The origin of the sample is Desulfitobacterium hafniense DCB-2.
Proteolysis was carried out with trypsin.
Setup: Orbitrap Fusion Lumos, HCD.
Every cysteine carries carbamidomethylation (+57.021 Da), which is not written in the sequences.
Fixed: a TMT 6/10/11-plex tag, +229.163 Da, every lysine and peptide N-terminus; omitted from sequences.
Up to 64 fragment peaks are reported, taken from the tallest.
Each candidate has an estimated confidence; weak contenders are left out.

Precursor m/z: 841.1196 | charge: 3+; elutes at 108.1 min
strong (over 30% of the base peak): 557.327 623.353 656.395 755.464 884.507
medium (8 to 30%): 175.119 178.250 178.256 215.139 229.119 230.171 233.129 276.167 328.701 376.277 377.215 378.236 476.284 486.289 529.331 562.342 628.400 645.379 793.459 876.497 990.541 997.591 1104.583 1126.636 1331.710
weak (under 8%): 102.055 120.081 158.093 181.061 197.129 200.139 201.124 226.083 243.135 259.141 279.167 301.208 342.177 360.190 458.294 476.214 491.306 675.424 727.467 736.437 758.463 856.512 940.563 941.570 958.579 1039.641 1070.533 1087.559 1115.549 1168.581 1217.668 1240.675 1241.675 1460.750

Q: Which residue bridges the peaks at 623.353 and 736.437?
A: A residue mass of 113.084, that of leucine or isoleucine (L/I), matches the observed gap of 113.084.

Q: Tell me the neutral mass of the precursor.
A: Neutral mass = 3 × (m/z − 1.00728) = 2520.337 Da.

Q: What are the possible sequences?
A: AGQAVVELENLNNM[Oxidation]GIFVTTR
Reliability: near certain

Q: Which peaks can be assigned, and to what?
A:
imm. E	102.055
imm. F	120.081
y1-NH3	158.093
y1	175.119
internal VT	201.124
internal EL-CO	215.139
internal VE	229.119
whole tag	230.171
internal EL	243.135
y2-NH3	259.141
y2	276.167
b1	301.208
internal NLN	342.177
y3-NH3	360.190
y3	377.215
a3	458.294
y4	476.284
b3	486.289
a4	529.331
b4	557.327
y5	623.353
a5	628.400
b5	656.395
a6	727.467
y6	736.437
b6	755.464
y7	793.459
a7	856.512
y8-CH4SO	876.497
b7	884.507
y9-CH4SO	990.541
b8	997.591
y10-CH4SO	1104.583
b9	1126.636
y10	1168.581
y11-CH4SO	1217.668
b10	1240.675
b10+i	1241.675
y12-CH4SO	1331.710
y13-CH4SO	1460.750

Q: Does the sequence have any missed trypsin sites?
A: None.